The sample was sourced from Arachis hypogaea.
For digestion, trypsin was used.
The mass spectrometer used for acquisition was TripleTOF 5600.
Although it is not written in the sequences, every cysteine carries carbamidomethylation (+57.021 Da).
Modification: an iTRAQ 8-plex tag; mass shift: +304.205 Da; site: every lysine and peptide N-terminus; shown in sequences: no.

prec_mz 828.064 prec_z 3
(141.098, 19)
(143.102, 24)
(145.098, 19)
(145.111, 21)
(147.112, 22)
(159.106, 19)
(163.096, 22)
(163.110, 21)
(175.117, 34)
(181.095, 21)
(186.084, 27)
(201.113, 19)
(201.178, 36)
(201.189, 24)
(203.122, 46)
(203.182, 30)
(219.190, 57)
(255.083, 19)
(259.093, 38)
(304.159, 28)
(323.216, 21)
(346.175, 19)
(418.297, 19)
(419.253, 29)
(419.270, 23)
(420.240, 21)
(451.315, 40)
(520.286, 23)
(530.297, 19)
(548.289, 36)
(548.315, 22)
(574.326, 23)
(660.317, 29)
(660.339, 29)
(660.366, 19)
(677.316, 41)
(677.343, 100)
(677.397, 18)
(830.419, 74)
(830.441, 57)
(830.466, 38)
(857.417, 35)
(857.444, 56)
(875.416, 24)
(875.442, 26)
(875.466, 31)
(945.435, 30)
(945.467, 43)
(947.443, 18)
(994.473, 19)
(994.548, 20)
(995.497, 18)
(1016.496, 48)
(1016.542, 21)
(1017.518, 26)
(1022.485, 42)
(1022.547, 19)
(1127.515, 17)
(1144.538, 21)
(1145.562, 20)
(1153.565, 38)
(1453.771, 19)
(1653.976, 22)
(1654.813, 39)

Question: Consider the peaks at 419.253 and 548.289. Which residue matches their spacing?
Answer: Peak-to-peak difference 129.036; matches glutamate (E), residue mass 129.043.

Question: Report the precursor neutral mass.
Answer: (m/z − 1.00728) × 3 = 2481.170 Da.

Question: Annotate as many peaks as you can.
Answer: y1 (175.12), y2 (304.16), int. PTF (346.18), b1 (419.25), b2-H2O (530.30), b2 (548.29), b3-NH3 (660.32), y5 (660.34), b3 (677.34), y7 (830.44), b5-H2O (857.44), b5 (875.44), y8 (945.47), y9 (1016.50), y10-NH3 (1127.52), y10 (1144.54), b7 (1153.57)

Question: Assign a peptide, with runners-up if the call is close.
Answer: NEEPTFMGQQADGINLEER (confidence 99%)

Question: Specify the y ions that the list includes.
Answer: y1, y2, y5, y7, y8, y9 and y10.

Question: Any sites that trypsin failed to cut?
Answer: No missed cleavages.

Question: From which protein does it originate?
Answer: Uncharacterized protein (Ahy_A01g003701, A0A445ETZ8), residues 1119 to 1137; the same sequence is also encoded elsewhere (other genes: 1).

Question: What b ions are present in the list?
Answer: b1, b2, b3, b5 and b7.